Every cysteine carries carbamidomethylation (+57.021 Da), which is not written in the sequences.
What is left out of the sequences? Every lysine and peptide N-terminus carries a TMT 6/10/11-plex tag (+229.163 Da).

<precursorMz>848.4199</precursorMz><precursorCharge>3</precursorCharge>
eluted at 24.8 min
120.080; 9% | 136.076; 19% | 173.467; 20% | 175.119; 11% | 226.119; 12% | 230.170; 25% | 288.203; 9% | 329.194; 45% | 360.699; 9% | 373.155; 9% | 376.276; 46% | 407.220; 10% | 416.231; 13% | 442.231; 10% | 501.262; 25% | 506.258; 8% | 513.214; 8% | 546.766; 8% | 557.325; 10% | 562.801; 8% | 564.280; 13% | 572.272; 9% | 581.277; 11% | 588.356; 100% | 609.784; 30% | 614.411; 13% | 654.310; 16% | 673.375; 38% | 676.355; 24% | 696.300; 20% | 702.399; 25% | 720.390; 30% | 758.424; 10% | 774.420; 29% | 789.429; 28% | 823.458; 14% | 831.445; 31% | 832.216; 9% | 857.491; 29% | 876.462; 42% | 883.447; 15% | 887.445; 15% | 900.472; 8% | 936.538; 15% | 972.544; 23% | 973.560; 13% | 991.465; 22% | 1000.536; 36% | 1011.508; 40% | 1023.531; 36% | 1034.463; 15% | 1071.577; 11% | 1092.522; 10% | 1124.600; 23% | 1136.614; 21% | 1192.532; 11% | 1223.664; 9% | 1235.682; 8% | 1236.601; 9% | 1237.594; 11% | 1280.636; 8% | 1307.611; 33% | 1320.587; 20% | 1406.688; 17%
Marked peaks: 136.076 is Imm-Y; 175.119 is y1; 230.170 is cleaved tag; 329.194 is y3; 557.325 is b3; 720.390 is b4; 883.447 is b5; 1011.508 is b6; 1034.463 is y9; 1124.600 is b7; 1192.532 is y11; 1223.664 is b8; 1320.587 is y13
Peptide call: AQQYYQLVGASASECDTIPGR
Posterior probability: 0.99
Theoretical neutral mass: 2542.2325 Da; Bonds covered: 10 of 20; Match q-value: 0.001; Residues whose order the peaks leave open: A1-Q3, G9-A10, S11-A12, S13-I18, P19-G20

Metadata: Sample species: Chlamydomonas reinhardtii. The sample: material: extracellular vesicles from culture medium. The digesting enzyme was trypsin. For these measurements the instrument was Orbitrap Fusion and fragmentation was done by HCD.